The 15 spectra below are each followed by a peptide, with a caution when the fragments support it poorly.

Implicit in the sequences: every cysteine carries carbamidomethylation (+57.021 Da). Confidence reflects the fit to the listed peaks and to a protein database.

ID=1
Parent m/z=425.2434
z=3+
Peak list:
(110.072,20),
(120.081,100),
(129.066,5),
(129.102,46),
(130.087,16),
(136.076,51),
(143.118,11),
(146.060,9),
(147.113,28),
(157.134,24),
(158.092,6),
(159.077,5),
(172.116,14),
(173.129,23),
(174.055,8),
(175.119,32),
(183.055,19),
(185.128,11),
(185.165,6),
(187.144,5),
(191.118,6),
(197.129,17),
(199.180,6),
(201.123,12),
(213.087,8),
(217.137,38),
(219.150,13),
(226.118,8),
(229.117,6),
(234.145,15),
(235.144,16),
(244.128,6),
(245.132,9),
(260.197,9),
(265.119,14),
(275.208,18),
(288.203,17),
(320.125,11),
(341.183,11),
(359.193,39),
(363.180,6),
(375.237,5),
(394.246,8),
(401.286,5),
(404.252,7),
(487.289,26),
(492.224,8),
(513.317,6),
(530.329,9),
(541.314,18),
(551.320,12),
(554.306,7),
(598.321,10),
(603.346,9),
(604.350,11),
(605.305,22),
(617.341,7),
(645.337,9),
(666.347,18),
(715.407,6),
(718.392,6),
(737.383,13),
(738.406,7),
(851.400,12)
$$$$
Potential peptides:
* QLGLFVEPDKK (confidence 85%)
Share of listed intensity explained: 31%
Annotation:
  120.081 imm. F
  129.102 y1-H2O
  130.087 y1-NH3
  147.113 y1
  235.144 y4-H2O²⁺
  275.208 y2
  341.183 internal PDK
  394.246 b4-H2O
  487.289 y4
  541.314 b5-H2O
  598.321 y5-H2O
  715.407 y6

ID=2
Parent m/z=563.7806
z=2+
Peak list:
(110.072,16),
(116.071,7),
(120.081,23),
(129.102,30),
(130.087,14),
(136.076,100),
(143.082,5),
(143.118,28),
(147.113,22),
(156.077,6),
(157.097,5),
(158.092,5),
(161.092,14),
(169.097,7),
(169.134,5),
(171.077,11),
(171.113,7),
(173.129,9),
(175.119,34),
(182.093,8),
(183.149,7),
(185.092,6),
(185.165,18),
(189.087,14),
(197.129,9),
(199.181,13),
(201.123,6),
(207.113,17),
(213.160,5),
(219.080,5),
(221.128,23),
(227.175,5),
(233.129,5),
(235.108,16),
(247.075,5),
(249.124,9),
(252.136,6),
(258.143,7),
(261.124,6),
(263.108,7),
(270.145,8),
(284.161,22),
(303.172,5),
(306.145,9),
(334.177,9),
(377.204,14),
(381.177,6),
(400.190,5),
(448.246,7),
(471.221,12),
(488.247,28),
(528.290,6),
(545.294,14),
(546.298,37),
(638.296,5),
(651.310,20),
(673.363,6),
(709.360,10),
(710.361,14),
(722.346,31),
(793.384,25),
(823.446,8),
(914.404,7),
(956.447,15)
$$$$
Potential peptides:
* GIYAAYPSER (confidence 95%)
Share of listed intensity explained: 37%
Annotation:
  136.076 imm. Y
  143.118 a2
  158.092 y1-NH3
  171.113 b2
  175.119 y1
  306.145 internal YAA
  334.177 b3
  471.221 y4-NH3
  488.247 y4
  651.310 y5
  722.346 y6
  793.384 y7
  956.447 y8

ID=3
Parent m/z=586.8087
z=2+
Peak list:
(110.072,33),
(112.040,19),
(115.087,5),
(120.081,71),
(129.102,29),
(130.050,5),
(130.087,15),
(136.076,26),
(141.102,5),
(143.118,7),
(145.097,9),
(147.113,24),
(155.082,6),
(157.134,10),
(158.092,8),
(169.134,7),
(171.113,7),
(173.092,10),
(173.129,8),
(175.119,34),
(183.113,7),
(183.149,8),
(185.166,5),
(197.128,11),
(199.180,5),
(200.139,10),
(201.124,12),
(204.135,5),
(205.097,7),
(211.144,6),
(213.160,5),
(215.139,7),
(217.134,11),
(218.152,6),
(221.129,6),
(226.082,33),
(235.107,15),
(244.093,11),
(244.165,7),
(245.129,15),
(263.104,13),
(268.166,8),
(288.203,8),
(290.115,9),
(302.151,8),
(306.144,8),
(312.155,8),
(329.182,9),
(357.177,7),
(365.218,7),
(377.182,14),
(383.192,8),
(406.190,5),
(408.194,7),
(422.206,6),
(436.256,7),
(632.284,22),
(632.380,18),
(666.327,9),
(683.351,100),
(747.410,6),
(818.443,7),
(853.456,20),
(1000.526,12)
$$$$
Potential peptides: none found

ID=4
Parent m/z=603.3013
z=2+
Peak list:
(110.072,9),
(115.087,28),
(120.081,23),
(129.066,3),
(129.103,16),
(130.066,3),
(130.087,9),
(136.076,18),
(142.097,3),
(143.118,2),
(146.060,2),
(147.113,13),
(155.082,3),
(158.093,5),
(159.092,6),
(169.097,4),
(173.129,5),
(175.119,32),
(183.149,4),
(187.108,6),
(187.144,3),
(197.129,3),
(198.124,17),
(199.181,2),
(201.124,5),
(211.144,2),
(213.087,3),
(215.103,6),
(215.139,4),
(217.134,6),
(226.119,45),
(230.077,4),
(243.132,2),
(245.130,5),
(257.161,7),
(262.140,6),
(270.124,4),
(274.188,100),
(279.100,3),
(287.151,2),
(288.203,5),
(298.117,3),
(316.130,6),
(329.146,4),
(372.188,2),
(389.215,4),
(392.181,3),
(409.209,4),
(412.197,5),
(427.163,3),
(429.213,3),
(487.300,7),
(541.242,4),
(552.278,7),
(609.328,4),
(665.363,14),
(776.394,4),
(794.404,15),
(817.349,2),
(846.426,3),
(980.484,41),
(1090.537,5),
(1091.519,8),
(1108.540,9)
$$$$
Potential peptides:
* PQWELYDVR (confidence 90%)
Share of listed intensity explained: 65%
Annotation:
  136.076 imm. Y
  158.093 y1-NH3
  159.092 imm. W
  175.119 y1
  187.108 internal DV-CO
  198.124 a2
  215.103 internal DV
  215.139 internal EL-CO
  226.119 b2
  243.132 internal EL
  257.161 y2-NH3
  274.188 y2
  279.100 internal YD
  298.117 internal WE-H2O
  316.130 internal WE
  372.188 y3-NH3
  389.215 y3
  392.181 internal LYD
  412.197 b3
  429.213 internal WEL
  541.242 b4
  552.278 y4
  665.363 y5
  776.394 y6-H2O
  794.404 y6
  980.484 y7
  1090.537 y8-H2O
  1091.519 y8-NH3
  1108.540 y8

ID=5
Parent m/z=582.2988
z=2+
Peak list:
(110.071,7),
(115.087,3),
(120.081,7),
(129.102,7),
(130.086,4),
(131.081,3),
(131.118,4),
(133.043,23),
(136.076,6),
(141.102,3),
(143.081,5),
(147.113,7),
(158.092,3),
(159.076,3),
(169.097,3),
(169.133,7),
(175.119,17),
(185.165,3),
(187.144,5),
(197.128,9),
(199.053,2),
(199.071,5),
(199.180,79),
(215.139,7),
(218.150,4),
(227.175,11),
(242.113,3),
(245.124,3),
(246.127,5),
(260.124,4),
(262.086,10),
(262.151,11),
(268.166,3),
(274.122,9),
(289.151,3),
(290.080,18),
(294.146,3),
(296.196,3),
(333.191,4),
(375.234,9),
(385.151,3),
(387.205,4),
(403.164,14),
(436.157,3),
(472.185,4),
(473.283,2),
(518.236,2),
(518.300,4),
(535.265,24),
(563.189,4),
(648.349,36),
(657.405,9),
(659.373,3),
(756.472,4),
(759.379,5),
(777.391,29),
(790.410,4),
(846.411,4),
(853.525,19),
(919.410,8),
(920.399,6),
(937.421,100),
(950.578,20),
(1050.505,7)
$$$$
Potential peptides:
* LICELCISR (confidence 99%)
Share of listed intensity explained: 68%
Annotation:
  133.043 imm. C(cam)
  158.092 y1-NH3
  175.119 y1
  199.180 a2
  227.175 b2
  245.124 y2-NH3
  246.127 internal IC-CO
  262.086 internal CE-CO
  262.151 y2
  274.122 internal IC
  290.080 internal CE
  375.234 y3
  385.151 internal ICE-H2O
  387.205 b3
  403.164 internal ICE
  518.236 y4-NH3
  535.265 y4
  648.349 y5
  759.379 y6-H2O
  777.391 y6
  919.410 y7-H2O
  920.399 y7-NH3
  937.421 y7
  1050.505 y8

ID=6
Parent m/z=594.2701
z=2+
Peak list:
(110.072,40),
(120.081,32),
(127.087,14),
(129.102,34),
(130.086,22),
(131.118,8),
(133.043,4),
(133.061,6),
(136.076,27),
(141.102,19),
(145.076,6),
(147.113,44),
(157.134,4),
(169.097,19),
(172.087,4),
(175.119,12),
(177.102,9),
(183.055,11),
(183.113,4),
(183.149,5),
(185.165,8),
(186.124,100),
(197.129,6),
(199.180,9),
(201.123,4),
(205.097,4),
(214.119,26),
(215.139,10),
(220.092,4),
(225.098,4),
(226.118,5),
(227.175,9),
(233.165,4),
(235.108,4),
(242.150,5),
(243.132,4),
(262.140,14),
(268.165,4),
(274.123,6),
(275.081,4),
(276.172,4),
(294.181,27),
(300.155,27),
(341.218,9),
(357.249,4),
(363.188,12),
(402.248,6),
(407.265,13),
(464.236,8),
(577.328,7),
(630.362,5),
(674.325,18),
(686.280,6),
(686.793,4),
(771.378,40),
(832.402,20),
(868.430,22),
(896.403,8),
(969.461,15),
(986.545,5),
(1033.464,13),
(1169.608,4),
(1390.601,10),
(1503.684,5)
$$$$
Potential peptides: none found

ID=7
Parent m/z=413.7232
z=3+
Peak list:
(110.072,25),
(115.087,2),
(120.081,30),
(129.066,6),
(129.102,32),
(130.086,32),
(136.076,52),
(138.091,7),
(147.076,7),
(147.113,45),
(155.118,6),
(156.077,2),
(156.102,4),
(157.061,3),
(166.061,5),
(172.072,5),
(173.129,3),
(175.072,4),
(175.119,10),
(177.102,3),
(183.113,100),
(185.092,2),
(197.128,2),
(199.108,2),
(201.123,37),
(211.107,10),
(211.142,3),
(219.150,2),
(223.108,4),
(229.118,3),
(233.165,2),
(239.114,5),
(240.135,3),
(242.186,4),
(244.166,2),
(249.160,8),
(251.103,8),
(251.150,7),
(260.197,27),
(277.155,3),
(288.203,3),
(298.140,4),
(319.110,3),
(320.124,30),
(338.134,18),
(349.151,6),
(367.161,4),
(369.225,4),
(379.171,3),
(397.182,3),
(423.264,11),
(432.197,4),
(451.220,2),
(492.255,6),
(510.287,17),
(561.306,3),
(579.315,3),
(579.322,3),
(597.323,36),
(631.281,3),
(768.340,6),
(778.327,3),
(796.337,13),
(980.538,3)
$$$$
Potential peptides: none found

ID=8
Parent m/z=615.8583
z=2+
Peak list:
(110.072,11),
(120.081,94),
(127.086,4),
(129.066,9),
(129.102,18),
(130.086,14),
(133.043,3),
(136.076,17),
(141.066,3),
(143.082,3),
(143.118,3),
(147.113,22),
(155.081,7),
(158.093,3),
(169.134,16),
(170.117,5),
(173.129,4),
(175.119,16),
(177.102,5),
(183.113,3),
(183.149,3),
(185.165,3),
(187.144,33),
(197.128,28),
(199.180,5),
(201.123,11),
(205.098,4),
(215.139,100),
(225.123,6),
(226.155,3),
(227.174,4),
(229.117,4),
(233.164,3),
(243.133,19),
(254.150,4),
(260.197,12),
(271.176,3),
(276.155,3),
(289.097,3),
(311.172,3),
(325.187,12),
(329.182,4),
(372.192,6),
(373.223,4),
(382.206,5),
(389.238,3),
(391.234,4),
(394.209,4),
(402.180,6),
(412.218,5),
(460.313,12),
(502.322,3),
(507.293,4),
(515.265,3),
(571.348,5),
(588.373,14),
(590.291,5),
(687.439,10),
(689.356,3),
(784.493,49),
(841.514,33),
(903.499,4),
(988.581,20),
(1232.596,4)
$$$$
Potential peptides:
* TLLCQILLEK (confidence 85%)
Share of listed intensity explained: 33%
Annotation:
  129.102 y1-H2O
  130.086 y1-NH3
  133.043 imm. C(cam)
  147.113 y1
  187.144 a2
  197.128 b2-H2O
  215.139 b2
  276.155 y2
  389.238 y3
  402.180 internal LCQ
  502.322 y4
  515.265 internal LLCQ
  903.499 y7

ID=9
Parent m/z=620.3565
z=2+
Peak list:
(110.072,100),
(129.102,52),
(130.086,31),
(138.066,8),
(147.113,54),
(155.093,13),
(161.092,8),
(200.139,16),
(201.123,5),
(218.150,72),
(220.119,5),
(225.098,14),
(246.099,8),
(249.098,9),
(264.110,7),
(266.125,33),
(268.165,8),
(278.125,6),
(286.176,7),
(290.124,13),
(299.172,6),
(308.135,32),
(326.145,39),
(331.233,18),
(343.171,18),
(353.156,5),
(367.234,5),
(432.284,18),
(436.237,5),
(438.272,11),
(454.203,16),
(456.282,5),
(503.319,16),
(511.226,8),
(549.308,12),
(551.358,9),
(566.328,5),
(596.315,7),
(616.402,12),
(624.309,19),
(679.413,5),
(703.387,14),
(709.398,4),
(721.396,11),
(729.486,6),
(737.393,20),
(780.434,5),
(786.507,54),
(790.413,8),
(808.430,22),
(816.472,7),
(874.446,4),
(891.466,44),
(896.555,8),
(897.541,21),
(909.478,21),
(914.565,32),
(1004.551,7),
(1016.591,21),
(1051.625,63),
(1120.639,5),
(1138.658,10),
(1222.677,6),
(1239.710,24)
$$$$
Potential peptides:
* TSHQGLLATIAK (confidence 99%)
Share of listed intensity explained: 82%
Annotation:
  110.072 imm. H
  129.102 y1-H2O
  130.086 y1-NH3
  147.113 y1
  161.092 a2
  200.139 y2-H2O
  201.123 y2-NH3
  218.150 y2
  225.098 internal SH
  266.125 internal HQ
  268.165 internal LAT-H2O
  286.176 internal LAT
  299.172 internal QGL
  308.135 b3-H2O
  326.145 b3
  331.233 y3
  353.156 internal SHQ
  432.284 y4
  454.203 b4
  503.319 y5
  511.226 b5
  596.315 a6
  616.402 y6
  624.309 b6
  709.398 a7
  729.486 y7
  737.393 b7
  780.434 a8
  786.507 y8
  790.413 b8-H2O
  808.430 b8
  891.466 b9-H2O
  896.555 y9-H2O
  897.541 y9-NH3
  909.478 b9
  914.565 y9
  1004.551 b10-H2O
  1051.625 y10
  1120.639 y11-H2O
  1138.658 y11
  1239.710 prec

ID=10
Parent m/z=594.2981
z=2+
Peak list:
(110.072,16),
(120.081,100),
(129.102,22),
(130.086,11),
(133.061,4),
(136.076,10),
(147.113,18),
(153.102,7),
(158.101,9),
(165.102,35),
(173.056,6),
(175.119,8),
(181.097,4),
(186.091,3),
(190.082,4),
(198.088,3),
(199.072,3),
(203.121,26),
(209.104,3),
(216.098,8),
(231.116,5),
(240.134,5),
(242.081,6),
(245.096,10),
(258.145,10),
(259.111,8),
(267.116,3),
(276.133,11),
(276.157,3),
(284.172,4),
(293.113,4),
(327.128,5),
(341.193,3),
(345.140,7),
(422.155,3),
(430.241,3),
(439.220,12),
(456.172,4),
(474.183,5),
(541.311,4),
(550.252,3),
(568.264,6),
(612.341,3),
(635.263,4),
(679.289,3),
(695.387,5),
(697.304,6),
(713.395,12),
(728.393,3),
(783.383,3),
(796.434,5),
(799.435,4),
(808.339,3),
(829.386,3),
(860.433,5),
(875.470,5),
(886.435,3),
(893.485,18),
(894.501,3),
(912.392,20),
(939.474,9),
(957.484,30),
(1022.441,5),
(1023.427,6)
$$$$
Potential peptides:
* MVPM[+15.9949]TASLGHK (confidence 99%)
Share of listed intensity explained: 36%
Annotation:
  110.072 imm. H
  129.102 y1-H2O
  130.086 y1-NH3
  147.113 y1
  203.121 a2
  231.116 b2
  240.134 internal SLG-H2O
  258.145 internal SLG
  284.172 y2
  341.193 y3
  541.311 y5
  612.341 y6
  695.387 y7-H2O
  713.395 y7
  796.434 y8-CH4SO
  860.433 y8
  893.485 y9-CH4SO
  939.474 y9-H2O
  957.484 y9

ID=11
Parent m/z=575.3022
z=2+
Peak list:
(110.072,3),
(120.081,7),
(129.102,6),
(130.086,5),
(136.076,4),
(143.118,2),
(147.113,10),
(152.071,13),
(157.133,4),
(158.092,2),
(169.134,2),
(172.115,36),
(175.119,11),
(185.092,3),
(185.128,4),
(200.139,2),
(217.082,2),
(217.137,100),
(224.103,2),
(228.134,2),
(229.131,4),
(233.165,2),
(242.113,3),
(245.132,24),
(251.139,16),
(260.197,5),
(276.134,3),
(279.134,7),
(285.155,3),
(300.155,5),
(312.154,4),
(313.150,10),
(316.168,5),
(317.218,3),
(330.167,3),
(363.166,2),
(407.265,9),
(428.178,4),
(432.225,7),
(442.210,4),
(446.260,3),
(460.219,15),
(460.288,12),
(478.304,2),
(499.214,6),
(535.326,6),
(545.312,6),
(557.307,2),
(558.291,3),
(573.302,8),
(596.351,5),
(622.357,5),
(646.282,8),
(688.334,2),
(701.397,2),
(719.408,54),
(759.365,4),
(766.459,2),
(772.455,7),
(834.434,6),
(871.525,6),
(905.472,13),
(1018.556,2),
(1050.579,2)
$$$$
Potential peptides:
* MLADPSGAFIK (confidence 99%)
Share of listed intensity explained: 64%
Annotation:
  120.081 imm. F
  129.102 y1-H2O
  130.086 y1-NH3
  147.113 y1
  157.133 internal LA-CO
  185.092 internal PS
  185.128 internal LA
  217.137 a2
  224.103 internal PSG-H2O
  242.113 internal PSG
  245.132 b2
  260.197 y2
  276.134 internal GAF
  300.155 internal LAD
  313.150 internal PSGA
  316.168 b3
  363.166 internal SGAF
  407.265 y3
  460.219 internal PSGAF
  460.288 y4-H2O
  478.304 y4
  535.326 y5
  573.302 internal PSGAFI
  622.357 y6
  701.397 y7-H2O
  719.408 y7
  834.434 y8
  905.472 y9
  1018.556 y10

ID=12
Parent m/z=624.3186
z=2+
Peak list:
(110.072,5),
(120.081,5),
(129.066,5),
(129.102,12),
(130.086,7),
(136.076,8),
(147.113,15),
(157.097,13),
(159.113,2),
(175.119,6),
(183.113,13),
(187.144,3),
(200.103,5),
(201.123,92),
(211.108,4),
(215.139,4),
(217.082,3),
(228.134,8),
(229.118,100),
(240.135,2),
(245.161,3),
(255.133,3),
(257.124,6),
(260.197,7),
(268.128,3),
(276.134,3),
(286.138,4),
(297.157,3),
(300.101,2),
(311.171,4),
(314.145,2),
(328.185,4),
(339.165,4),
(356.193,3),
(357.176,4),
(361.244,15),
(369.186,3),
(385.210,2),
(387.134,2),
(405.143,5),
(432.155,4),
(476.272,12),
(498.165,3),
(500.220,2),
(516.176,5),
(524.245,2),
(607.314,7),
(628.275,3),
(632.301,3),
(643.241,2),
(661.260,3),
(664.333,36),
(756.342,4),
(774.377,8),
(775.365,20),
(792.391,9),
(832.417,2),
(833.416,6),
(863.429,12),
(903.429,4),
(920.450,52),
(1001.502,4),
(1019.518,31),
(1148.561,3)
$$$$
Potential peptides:
* VEVGAQGMDTLK (confidence 99%)
Share of listed intensity explained: 84%
Annotation:
  129.066 internal GA
  129.102 y1-H2O
  130.086 y1-NH3
  147.113 y1
  157.097 internal VG
  187.144 internal TL-CO
  200.103 internal AQ
  201.123 a2
  211.108 b2-H2O
  215.139 internal TL
  217.082 internal DT
  228.134 internal VGA
  229.118 b2
  257.124 internal GAQ
  260.197 y2
  268.128 internal EVG-H2O
  286.138 internal EVG
  314.145 internal GAQG
  328.185 b3
  356.193 internal VGAQ
  357.176 internal EVGA
  361.244 y3
  385.210 b4
  405.143 internal GMDT
  432.155 internal QGMD
  476.272 y4
  607.314 y5
  664.333 y6
  774.377 y7-H2O
  775.365 y7-NH3
  792.391 y7
  863.429 y8
  903.429 y9-NH3
  920.450 y9
  1001.502 y10-H2O
  1019.518 y10
  1148.561 y11

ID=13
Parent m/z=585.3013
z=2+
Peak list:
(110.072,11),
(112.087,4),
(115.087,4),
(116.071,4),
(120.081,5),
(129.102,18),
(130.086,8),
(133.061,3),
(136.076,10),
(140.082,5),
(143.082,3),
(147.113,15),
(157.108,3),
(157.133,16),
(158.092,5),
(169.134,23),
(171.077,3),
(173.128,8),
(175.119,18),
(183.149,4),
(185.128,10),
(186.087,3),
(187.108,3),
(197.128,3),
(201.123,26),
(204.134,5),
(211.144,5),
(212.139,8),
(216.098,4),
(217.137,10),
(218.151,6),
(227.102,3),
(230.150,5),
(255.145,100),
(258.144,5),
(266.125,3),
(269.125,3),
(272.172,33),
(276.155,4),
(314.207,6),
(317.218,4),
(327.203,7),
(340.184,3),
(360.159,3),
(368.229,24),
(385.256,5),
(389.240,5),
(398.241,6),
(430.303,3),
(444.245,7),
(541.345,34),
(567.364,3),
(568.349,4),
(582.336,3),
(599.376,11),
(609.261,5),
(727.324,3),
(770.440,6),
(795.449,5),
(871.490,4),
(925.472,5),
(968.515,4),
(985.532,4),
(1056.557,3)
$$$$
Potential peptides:
* LMDVEHQIGK (confidence 90%)
Share of listed intensity explained: 15%
Annotation:
  110.072 imm. H
  129.102 y1-H2O
  130.086 y1-NH3
  147.113 y1
  187.108 y2-NH3
  204.134 y2
  217.137 a2
  317.218 y3
  360.159 b3
  582.336 y5
  925.472 y8

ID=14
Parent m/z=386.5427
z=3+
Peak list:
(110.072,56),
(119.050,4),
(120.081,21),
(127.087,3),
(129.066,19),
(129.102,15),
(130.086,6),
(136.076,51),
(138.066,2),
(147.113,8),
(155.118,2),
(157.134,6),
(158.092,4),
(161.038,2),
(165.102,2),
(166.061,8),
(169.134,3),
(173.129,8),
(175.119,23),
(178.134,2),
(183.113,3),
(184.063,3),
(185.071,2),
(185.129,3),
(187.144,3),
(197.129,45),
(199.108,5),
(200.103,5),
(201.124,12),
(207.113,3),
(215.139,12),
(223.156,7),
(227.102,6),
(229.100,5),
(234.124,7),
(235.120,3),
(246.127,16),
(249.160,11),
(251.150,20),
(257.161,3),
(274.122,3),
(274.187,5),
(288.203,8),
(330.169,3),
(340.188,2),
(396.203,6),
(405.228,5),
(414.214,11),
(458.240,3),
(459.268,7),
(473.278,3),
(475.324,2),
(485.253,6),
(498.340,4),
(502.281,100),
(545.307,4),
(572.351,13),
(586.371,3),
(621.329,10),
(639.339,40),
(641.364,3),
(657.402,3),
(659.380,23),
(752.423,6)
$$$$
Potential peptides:
* EIYLHPMVR (confidence 99%)
Share of listed intensity explained: 52%
Annotation:
  110.072 imm. H
  136.076 imm. Y
  158.092 y1-NH3
  175.119 y1
  215.139 a2
  223.156 internal LH-CO
  229.100 internal PM
  235.120 internal HP
  251.150 internal LH
  257.161 y2-NH3
  274.187 y2
  405.228 y3
  414.214 internal YLH
  485.253 y4-NH3
  502.281 y4
  639.339 y5
  752.423 y6

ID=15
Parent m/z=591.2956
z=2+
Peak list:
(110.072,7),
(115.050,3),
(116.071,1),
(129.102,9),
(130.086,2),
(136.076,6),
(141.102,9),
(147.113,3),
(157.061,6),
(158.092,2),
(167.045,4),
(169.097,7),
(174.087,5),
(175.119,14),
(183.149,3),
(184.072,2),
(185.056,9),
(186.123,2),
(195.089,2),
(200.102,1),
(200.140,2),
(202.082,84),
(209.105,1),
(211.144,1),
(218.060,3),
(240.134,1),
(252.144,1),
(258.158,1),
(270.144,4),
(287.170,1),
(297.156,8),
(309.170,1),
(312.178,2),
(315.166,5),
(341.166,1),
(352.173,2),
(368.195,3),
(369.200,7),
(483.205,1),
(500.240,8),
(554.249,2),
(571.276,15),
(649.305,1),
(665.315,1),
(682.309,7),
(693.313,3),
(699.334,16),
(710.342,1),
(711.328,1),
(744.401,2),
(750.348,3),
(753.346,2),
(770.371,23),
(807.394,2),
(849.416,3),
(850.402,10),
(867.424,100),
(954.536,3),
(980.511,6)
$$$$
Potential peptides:
* SNLPAQAMGHR (confidence 99%)
Share of listed intensity explained: 83%
Annotation:
  110.072 imm. H
  141.102 internal PA-CO
  158.092 y1-NH3
  169.097 internal PA
  174.087 a2
  175.119 y1
  183.149 internal LP-CO
  184.072 b2-H2O
  185.056 b2-NH3
  195.089 internal GH
  200.102 internal AQ
  202.082 b2
  211.144 internal LP
  287.170 a3
  297.156 b3-H2O
  312.178 y2
  315.166 b3
  352.173 y3-NH3
  368.195 internal PAQA
  369.200 y3
  500.240 y4
  554.249 y5-NH3
  571.276 y5
  682.309 y6-NH3
  699.334 y6
  753.346 y7-NH3
  770.371 y7
  850.402 y8-NH3
  867.424 y8
  980.511 y9

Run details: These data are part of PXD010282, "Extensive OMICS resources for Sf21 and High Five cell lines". Species listed for the study: Spodoptera frugiperda and Trichoplusia ni. The proteins underwent trypsin digestion. Multiply charged fragments may be listed at their singly charged m/z, since the data were charge-deconvoluted.